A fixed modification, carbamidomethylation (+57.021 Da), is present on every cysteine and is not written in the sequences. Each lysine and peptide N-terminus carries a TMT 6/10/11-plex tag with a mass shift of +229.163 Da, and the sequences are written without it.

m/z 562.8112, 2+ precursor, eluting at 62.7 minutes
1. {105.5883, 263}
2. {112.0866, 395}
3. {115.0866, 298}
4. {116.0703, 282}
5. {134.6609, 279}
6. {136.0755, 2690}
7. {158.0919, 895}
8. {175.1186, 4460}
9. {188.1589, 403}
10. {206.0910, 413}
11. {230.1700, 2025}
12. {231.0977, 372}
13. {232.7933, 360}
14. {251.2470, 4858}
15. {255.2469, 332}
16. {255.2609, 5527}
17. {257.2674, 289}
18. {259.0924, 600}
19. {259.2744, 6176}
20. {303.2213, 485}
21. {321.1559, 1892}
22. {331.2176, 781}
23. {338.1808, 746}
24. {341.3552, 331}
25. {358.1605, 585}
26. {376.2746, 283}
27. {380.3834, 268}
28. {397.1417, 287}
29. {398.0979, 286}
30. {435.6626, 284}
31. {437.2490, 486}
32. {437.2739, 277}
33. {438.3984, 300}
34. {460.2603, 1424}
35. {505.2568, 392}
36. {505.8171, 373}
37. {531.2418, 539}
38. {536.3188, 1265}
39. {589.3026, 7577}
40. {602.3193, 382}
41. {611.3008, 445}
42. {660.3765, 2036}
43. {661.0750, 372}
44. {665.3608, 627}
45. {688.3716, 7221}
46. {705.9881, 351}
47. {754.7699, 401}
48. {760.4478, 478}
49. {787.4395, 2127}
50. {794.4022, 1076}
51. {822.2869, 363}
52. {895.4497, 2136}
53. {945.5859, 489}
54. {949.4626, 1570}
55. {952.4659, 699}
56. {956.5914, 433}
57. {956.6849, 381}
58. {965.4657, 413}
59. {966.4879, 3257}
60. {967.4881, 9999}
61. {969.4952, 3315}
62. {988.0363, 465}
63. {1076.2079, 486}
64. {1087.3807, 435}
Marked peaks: 175.1186 [y1]; 338.1808 [y2]; 437.2490 [y3]; 536.3188 [y4]; 665.3608 [y5]; 794.4022 [y6]; 331.2176 [b1]; 460.2603 [b2]; 589.3026 [b3]; 688.3716 [b4]; 787.4395 [b5]; 158.0919 [y1-NH3]; 321.1559 [y2-NH3]; 303.2213 [a1]; 660.3765 [a4]; 358.1605 [internal-EEV]; 112.0866 [R-NH3 immonium]; 136.0755 [Y immonium]; 230.1700 [intact tag]
Proposed peptide: TEEVVYR
Estimated confidence: 0.99
Modified residues: only the fixed ones
Theoretical neutral mass: 1123.6076 Da
Intensity explained: 43%
Backbone bonds with an ion: 6 of 6
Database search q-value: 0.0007
Neutral mass: 1123.608 Da

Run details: The sample was obtained from Mytilus galloprovincialis. Digestion was done with trypsin. Recorded on LTQ Orbitrap Elite.